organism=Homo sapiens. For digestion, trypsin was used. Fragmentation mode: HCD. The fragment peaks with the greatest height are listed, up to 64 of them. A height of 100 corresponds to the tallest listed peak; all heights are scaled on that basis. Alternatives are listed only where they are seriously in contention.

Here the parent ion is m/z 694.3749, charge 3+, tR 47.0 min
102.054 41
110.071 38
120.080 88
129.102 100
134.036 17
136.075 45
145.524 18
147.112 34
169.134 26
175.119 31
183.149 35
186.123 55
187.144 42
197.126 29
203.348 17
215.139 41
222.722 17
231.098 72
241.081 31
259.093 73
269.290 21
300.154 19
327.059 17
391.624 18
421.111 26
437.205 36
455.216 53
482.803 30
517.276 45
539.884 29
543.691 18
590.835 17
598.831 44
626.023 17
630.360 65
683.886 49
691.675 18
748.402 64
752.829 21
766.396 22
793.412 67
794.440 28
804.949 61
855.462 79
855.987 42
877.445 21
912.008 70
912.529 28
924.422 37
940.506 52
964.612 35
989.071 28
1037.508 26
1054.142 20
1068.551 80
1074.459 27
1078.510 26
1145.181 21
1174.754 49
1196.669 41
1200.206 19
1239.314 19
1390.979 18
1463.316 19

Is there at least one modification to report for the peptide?
No, none.

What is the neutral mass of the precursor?
2080.103 Da, found by subtracting 1.00728 from the m/z and multiplying the difference by 3.

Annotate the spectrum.
102.054 → a1
120.080 → F immonium
136.075 → Y immonium
175.119 → y1
187.144 → internal LT-CO
215.139 → internal LT
231.098 → a2
241.081 → b2-H2O
259.093 → b2
455.216 → b4-H2O
517.276 → y4
598.831 → y9++
630.360 → y5
683.886 → y11++
748.402 → y12++
793.412 → y6
804.949 → y13++
855.462 → y14++
912.008 → y15++
940.506 → y7
1068.551 → y8

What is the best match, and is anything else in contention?
EELTLEGIKQFYINVER
Confidence: 0.90